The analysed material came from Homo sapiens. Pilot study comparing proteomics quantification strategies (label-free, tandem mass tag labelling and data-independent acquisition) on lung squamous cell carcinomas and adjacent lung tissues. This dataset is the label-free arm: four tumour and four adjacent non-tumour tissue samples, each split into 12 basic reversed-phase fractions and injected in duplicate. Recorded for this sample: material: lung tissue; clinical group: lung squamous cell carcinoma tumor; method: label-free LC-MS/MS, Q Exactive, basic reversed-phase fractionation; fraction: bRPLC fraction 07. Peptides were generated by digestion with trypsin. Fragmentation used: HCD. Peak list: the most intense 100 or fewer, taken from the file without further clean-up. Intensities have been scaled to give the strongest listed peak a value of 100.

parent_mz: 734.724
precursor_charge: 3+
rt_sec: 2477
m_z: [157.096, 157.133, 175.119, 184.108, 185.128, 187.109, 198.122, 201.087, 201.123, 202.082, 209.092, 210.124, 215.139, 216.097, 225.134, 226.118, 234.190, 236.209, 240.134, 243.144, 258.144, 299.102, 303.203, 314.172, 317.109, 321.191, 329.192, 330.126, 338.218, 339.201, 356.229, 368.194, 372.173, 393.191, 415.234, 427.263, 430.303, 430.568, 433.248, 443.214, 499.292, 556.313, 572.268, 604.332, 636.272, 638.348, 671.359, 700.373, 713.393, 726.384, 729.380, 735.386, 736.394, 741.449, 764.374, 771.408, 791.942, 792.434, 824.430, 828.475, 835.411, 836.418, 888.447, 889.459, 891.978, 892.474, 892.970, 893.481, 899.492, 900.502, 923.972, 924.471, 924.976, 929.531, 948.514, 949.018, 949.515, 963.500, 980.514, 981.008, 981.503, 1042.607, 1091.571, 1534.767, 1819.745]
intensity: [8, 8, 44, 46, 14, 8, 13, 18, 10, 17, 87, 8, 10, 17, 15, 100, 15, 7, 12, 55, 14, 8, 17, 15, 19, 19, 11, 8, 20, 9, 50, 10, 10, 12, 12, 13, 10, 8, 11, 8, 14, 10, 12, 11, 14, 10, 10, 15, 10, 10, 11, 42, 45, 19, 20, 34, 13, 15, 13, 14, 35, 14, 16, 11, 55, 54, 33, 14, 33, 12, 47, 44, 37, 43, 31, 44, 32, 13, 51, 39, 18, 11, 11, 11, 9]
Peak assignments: [(175.119, "y1"), (393.191, "y3"), (636.272, "y5"), (764.374, "y6"), (835.411, "y7"), (963.500, "y8"), (1091.571, "y9"), (638.348, "y11^2+"), (888.447, "y15^2+"), (923.972, "y16^2+"), (980.514, "y17^2+"), (243.144, "b2"), (356.229, "b3"), (427.263, "b4"), (556.313, "b5"), (329.192, "y3-CH4SO"), (700.373, "y6-CH4SO"), (771.408, "y7-CH4SO"), (948.514, "y17-CH4SO^2+"), (225.134, "b2-H2O"), (226.118, "b2-NH3"), (338.218, "b3-H2O"), (339.201, "b3-NH3"), (713.393, "prec-CH4SO^3+"), (314.172, "internal LAE"), (443.214, "internal AELE"), (836.418, "y7 13C"), (924.471, "y16^2+ 13C"), (924.976, "y16^2+ 13C2"), (949.018, "y17-CH4SO^2+ 13C"), (949.515, "y17-CH4SO^2+ 13C2"), (981.008, "y17^2+ 13C"), (981.503, "y17^2+ 13C2")]
Match: NKLAELEEALQKAKQDM(ox)AR
Assignment confidence: very high
Not ruled out: none close
Mods: oxidation on M17 | Matched intensity: 48% | Bond coverage: 12 of 18 | From protein: Keratin, type II cytoskeletal 5 (KRT5, P13647) | Location: 430-448 | Protein's organism: Homo sapiens | Neutral mass: 2201.150 Da | Residues whose order the peaks leave open: N1-K2, L6-E8, A9-L10, Q15-D16, M17-A18